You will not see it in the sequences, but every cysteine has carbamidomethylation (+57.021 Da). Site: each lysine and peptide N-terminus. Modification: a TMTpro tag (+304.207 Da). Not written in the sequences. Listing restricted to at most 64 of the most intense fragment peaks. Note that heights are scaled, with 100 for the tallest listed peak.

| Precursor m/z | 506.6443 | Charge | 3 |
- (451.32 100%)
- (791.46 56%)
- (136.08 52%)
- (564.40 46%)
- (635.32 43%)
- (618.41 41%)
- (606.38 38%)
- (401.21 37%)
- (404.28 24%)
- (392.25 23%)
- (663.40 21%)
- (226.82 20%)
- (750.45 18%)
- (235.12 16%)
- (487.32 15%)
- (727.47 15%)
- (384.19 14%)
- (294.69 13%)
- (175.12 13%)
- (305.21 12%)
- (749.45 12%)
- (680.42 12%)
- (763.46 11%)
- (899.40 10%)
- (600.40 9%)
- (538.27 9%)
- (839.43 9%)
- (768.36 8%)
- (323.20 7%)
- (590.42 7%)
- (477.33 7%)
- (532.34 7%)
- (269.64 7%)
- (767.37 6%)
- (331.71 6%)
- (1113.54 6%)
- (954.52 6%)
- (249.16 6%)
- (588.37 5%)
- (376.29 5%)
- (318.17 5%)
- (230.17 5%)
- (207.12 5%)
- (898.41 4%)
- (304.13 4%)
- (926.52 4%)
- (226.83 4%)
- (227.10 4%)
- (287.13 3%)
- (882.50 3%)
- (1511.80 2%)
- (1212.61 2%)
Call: SLTGQYLK (99%)
Modifications: only the fixed ones; Elemental formula: C57[13C]14H118N12[15N]4O19; Theoretical neutral mass: 1516.9110 Da; Bonds covered: 6 of 7; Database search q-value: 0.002; Protein match: UvrABC system protein A (uvrA, Q6MRC9); Organism: Bdellovibrio bacteriovorus; Order not fixed by the main ion series: L2-T3
Fragment ions: {"136.08": "immonium Y", "287.13": "internal TGQ", "305.21": "whole tag", "392.25": "b1", "451.32": "y1", "477.33": "a2", "487.32": "b2-18", "564.40": "y2", "588.37": "b3-18", "606.38": "b3", "663.40": "b4", "727.47": "y3", "763.46": "a5", "791.46": "b5", "926.52": "a6", "954.52": "b6"}
Probable second peptide in the scan: VTIMMPHPER, 3+, precursor 505.61. Ions: y1 175.12, y3 401.21, y4 538.27, b3 618.41, y5 635.32, b4 749.45

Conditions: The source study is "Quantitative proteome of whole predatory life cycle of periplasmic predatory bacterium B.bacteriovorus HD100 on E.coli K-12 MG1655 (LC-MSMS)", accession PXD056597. Derived from Bdellovibrio bacteriovorus HD100. Sample conditions: strain: HD100 and K-12 MG1655; material: cell pellet; genotype: wild type; medium: Ca/HEPES buffer. The digesting enzyme was trypsin. MS/MS acquired on Orbitrap Fusion Lumos.